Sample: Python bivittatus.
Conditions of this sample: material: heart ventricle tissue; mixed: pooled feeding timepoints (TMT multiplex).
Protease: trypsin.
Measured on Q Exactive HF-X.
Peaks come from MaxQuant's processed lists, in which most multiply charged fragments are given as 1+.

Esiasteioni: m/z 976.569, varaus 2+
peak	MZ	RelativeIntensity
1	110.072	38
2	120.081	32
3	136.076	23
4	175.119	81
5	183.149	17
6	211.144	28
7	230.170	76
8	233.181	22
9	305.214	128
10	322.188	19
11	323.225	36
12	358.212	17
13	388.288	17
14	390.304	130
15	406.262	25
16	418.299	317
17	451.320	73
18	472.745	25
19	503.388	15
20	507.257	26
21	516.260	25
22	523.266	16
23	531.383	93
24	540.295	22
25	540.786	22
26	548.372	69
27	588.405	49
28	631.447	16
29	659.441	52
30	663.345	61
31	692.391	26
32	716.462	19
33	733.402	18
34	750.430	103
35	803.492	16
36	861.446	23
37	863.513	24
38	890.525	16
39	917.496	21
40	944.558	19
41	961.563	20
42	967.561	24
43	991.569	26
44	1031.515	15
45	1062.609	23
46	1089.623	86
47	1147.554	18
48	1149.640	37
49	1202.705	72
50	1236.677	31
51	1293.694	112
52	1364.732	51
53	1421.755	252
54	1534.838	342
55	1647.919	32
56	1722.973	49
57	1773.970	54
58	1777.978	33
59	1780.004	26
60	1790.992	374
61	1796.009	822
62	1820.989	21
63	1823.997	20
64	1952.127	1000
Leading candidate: [TMTpro]-ILGAGSSAQLPIFFAR (prob. 99%)
Calculated mass: 1951.1216 Da | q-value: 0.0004 | Source protein: Nuclear pore complex protein Nup133 (LOC103052318, A0A9F2WJY6) | Protein positions: 444-459 | Measured neutral mass: 1951.123 Da | Order taken from the database: P11-I12, F13-A15
Peak annotations: y1 (175.119); y4 (540.295); y6 (750.430); y7 (863.513); y8 (991.569); y9 (1062.609); y10 (1149.640); y11 (1236.677); y12 (1293.694); y13 (1364.732); y14 (1421.755); y15 (1534.838); b1 (418.299); b2 (531.383); b3 (588.405); b4 (659.441); b5 (716.462); b6 (803.492); b7 (890.525); b8 (961.563); b9 (1089.623); b10 (1202.705); y4-NH3 (523.266); y6-NH3 (733.402); a1 (390.304); a2 (503.388); a4 (631.447); precursor-H2O²⁺ (967.561); precursor (1952.127); int PIF (358.212); F immonium (120.081); cleaved tag (305.214)